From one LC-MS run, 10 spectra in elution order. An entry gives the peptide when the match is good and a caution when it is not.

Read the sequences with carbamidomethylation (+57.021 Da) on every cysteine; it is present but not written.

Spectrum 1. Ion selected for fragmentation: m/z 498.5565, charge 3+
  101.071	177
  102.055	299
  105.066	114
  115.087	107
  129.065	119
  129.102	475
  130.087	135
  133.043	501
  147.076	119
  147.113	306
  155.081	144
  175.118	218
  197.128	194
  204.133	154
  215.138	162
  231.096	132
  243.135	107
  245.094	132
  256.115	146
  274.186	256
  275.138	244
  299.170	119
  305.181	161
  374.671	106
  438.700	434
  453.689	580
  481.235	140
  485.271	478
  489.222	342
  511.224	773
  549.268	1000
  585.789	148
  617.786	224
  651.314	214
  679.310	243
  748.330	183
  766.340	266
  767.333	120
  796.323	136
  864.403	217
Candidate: none found

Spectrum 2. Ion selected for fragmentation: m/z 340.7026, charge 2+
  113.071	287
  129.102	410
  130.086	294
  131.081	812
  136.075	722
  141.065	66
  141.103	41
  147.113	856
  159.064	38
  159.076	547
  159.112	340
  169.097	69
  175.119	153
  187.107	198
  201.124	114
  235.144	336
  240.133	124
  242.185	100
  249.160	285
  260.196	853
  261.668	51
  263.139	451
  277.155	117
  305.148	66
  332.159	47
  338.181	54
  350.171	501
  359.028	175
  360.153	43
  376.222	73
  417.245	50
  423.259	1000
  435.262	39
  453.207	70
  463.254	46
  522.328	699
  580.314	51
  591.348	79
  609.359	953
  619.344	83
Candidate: none found

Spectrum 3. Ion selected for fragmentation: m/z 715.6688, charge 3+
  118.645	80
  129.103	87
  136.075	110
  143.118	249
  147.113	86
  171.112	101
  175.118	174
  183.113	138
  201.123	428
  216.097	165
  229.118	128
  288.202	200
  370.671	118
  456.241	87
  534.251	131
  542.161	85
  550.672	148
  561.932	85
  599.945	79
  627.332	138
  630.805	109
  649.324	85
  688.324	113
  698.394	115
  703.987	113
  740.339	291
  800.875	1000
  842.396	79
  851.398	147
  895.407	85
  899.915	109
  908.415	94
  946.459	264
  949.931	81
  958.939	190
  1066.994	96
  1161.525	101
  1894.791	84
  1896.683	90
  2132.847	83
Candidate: EVTNTPQDVEEEREPTGSK
Probability correct: 90%
Other possibilities: n/a
Precursor mass error: -1.1 ppm | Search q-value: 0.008
Peak identities: 147.113 y1, 1161.525 y10, 630.805 y11(2+), 688.324 y12(2+), 800.875 y14(2+), 851.398 y15(2+), 908.415 y16(2+), 958.939 y17(2+), 229.118 b2, 129.103 y1-18, 842.396 y15-18(2+), 899.915 y16-17(2+), 949.931 y17-18(2+), 201.123 a2, 216.097 TN internal

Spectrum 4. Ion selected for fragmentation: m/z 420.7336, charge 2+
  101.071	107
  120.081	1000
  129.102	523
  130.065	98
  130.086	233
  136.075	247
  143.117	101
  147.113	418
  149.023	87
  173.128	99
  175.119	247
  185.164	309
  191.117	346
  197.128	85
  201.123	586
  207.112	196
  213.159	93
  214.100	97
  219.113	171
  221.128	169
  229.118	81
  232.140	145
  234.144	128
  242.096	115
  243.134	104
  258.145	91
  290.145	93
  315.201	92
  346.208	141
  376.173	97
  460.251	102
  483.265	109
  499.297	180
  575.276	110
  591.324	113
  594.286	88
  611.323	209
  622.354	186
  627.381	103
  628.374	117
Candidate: AFYIAQK
Probability correct: 40%
Other possibilities: n/a
Peak identities: 147.113 y1, 346.208 y3, 622.354 y5, 219.113 b2, 129.102 y1-18, 130.086 y1-17, 258.145 y2-17, 191.117 a2, 101.071 immonium Q, 120.081 immonium F, 136.075 immonium Y

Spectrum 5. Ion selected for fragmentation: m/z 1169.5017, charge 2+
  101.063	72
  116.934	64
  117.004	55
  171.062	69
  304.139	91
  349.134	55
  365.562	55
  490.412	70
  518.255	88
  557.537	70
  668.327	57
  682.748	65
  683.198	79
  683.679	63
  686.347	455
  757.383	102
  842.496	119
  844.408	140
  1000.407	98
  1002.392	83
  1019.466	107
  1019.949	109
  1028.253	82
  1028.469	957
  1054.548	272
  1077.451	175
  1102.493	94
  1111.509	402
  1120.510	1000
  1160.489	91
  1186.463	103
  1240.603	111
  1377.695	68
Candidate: unknown

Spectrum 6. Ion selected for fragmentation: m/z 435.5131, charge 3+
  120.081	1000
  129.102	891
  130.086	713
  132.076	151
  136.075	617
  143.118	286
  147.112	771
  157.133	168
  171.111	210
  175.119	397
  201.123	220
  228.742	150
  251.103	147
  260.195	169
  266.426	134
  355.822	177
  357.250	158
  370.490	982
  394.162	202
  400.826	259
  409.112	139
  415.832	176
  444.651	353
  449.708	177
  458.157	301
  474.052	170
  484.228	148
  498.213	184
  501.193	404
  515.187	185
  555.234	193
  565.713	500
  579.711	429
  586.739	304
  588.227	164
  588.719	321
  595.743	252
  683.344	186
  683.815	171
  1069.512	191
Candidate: not identified

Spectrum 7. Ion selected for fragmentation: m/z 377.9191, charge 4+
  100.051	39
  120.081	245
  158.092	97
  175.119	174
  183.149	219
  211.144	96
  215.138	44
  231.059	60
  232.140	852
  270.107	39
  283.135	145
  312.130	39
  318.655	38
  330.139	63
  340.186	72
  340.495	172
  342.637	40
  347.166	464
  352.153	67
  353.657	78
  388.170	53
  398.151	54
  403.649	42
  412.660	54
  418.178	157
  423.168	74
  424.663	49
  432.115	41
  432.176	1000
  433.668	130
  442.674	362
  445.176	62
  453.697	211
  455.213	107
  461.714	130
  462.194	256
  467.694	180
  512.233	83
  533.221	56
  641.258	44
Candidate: no reliable match

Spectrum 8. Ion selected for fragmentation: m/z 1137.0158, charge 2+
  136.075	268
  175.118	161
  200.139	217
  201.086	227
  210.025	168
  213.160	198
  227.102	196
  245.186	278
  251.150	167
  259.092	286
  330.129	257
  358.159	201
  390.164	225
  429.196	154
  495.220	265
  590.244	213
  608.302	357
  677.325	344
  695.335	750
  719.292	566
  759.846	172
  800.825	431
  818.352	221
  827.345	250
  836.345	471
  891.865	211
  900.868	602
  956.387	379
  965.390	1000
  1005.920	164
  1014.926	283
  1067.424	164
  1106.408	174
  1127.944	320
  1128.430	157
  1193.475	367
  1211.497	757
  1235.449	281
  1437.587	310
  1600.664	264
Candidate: IHDELSPDCGSPEYAEEVIL
Probability correct: 99%
Other possibilities: n/a
Precursor mass error: -1.5 ppm | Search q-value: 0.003 | Organism: Marchantia polymorpha
Peak identities: 245.186 y2, 251.150 b2, 495.220 b4, 608.302 b5, 695.335 b6, 1211.497 b11, 1437.587 b13, 719.292 b13(2+), 1600.664 b14, 800.825 b14(2+), 836.345 b15(2+), 900.868 b16(2+), 965.390 b17(2+), 1014.926 b18(2+), 677.325 b6-18, 1193.475 b11-18, 827.345 b15-18(2+), 891.865 b16-18(2+), 956.387 b17-18(2+), 1005.920 b18-18(2+), 201.086 AE internal, 213.160 VI internal, 227.102 PE internal, 259.092 EE internal, 330.129 AEE internal, 358.159 DEL internal, 390.164 PEY internal, 429.196 AEEV internal, 590.244 PEYAE internal, 136.075 immonium Y

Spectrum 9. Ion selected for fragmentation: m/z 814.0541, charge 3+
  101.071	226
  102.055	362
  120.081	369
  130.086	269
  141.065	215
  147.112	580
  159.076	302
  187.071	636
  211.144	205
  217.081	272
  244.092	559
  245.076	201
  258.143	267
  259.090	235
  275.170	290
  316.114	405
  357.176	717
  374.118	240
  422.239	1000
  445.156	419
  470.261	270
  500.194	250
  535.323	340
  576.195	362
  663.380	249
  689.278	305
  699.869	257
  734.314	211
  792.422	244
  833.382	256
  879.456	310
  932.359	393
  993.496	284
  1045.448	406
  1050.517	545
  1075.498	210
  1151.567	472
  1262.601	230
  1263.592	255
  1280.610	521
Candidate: none found

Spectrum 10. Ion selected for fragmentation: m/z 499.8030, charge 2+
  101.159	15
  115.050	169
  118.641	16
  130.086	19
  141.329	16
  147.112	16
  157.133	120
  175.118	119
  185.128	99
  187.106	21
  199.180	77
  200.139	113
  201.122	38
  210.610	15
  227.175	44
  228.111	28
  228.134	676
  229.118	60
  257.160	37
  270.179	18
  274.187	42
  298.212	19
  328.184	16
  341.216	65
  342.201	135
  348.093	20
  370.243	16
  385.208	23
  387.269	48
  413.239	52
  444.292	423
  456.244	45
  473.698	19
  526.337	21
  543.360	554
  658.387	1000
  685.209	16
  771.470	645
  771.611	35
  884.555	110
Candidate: no peptide assigned

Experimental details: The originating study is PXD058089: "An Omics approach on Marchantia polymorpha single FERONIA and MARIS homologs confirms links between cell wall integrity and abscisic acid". Organism(s): Marchantia polymorpha. Sample conditions: run type: fraction series; material: thallus with rhizoids; pooled conditions: Tak-1, Tak-2, Mpfer-1, Mpmri-1; extract: strong cation exchange fractionation; fraction: SCX fraction 5. The protease used was trypsin. MS2 spectra: HCD, acquired on Q Exactive Plus.